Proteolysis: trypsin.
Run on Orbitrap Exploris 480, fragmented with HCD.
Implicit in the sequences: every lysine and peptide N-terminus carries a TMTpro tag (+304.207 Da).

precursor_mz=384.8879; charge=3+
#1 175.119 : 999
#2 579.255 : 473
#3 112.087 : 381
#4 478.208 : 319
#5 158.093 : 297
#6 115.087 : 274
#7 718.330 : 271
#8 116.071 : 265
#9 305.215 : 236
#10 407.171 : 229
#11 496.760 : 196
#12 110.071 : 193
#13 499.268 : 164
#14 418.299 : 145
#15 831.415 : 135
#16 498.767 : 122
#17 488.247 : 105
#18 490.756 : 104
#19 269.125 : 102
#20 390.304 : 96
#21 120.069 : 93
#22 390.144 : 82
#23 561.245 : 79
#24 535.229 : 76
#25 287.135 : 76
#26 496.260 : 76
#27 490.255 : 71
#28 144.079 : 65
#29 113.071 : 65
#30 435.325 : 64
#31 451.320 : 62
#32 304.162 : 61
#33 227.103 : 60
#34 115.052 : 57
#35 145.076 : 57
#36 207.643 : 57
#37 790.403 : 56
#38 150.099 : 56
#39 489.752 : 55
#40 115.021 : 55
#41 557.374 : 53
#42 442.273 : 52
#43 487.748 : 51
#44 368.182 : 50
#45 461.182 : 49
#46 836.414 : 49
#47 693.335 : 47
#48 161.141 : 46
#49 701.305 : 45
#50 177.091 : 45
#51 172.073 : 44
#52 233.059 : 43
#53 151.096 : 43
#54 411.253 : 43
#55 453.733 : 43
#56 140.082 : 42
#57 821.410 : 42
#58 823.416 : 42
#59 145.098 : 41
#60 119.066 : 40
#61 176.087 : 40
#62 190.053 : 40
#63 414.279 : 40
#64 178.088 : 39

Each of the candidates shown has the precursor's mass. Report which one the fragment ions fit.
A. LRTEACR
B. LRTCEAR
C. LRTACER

Answer: C
The number of matched b and y ions is 5 for A, 5 for B and 7 for C.

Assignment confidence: 99%
Fragment assignments:
- 112.09: imm R-NH3
- 158.09: y1-NH3
- 175.12: y1
- 233.06: internal-CE
- 287.14: y2-NH3
- 304.16: y2
- 305.22: whole tag
- 368.18: y6^2
- 390.14: y3-NH3
- 390.30: a1
- 407.17: y3
- 418.30: b1
- 461.18: y4-NH3
- 478.21: y4
- 557.37: b2-NH3
- 561.25: y5-H2O
- 579.26: y5
- 718.33: y6-NH3